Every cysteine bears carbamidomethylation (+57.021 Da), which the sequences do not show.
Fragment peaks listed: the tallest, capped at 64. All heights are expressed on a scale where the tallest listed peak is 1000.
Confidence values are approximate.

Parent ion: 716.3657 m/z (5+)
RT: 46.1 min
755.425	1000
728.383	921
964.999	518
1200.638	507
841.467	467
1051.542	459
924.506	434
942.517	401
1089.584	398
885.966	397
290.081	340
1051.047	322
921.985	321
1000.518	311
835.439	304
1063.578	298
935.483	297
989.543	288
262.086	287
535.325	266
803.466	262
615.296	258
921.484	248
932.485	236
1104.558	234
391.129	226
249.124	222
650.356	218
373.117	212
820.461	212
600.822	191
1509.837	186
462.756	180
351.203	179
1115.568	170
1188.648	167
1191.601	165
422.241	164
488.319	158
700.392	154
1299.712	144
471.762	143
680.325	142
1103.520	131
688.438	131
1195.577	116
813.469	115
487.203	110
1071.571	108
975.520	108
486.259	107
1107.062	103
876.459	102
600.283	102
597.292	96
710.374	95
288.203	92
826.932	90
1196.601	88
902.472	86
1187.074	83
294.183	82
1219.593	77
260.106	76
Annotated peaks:
m/z 755.425: y14^2
m/z 728.383: b6
m/z 964.999: y18^2
m/z 1200.638: y11
m/z 841.467: b7
m/z 1051.542: y20^2+i
m/z 924.506: b8-H2O
m/z 942.517: b8
m/z 1089.584: b9
m/z 885.966: y16^2
m/z 290.081: CE internal
m/z 1051.047: y20^2
m/z 921.985: y17^2+i
m/z 1000.518: y19^2
m/z 835.439: y15^2
m/z 1063.578: y10
m/z 935.483: y9
m/z 262.086: TC internal
m/z 535.325: y5
m/z 615.296: b5
m/z 921.484: y17^2
m/z 391.129: CET internal
m/z 249.124: TF internal
m/z 650.356: y6
m/z 373.117: CET-H2O internal
m/z 820.461: y8
m/z 600.822: y11^2
m/z 1509.837: y14
m/z 462.756: b8-H2O^2
m/z 351.203: y3
m/z 1115.568: y21^2
m/z 1188.648: b10
m/z 422.241: y4
m/z 700.392: a6
m/z 1299.712: y12
m/z 471.762: b8^2
m/z 1195.577: y22^2
m/z 813.469: a7
m/z 487.203: IEDE internal
m/z 1071.571: b9-H2O
m/z 486.259: b4
m/z 597.292: b5-H2O
m/z 710.374: b6-H2O
m/z 826.932: y15-NH3^2
m/z 1187.074: y22-NH3^2
m/z 294.183: y2
m/z 260.106: VC internal
Hits:
1. KIEDELITFVCETASATCPLVHKDGIDLAGFK - 0.99
Molecular formula: C158H253N39O51S2
Precursor mass error: +2.2 ppm
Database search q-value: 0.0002
Measured neutral mass: 3576.792 Da

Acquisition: The sample under study is from Sus scrofa domesticus. Sample details: material: decellularized heart extracellular matrix hydrogel. Proteins were subjected to digestion with trypsin. The measurements used Q Exactive HF as the mass spectrometer and HCD for fragmentation.